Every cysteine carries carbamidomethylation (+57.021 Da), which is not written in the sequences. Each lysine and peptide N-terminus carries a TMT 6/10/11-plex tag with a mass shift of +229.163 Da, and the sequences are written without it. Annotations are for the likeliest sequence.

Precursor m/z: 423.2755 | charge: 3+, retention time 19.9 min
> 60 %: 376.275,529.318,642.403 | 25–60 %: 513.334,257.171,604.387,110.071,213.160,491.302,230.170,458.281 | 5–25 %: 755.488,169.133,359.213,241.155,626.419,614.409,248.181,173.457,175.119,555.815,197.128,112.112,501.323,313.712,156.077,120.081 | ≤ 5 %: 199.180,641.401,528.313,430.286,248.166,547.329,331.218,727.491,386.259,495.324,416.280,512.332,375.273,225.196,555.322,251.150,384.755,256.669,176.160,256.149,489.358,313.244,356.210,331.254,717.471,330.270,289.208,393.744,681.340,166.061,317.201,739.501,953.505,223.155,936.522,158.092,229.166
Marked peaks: {"y1": 376.275, "b3": 529.318, "b4": 642.403, "y2": 513.334, "y2²⁺": 257.171, "imm. H": 110.071, "intact tag": 230.170, "b2": 458.281, "b5": 755.488, "b1": 359.213, "y3": 626.419, "a4": 614.409, "a3": 501.323, "y3²⁺": 313.712, "a2": 430.286, "a1": 331.218, "a5": 727.491, "y2-H2O": 495.324, "internal-LH": 251.150, "y4": 739.501, "internal-LH-CO": 223.155}
Match: EVALLHK (very strong, 99%)
Mods: only the fixed ones | Calculated monoisotopic mass: 1266.8066 Da | Bond coverage: 6 of 6 | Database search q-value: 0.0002 | Protein: UV radiation resistance-associated gene protein (UVRAG, Q9P2Y5) | Species: Homo sapiens

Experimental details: This sample is of Homo sapiens origin. Sample conditions: material: sperm from semen; clinical group: normal. Protein digestion was performed with trypsin. Run on Orbitrap Fusion, fragmented with HCD.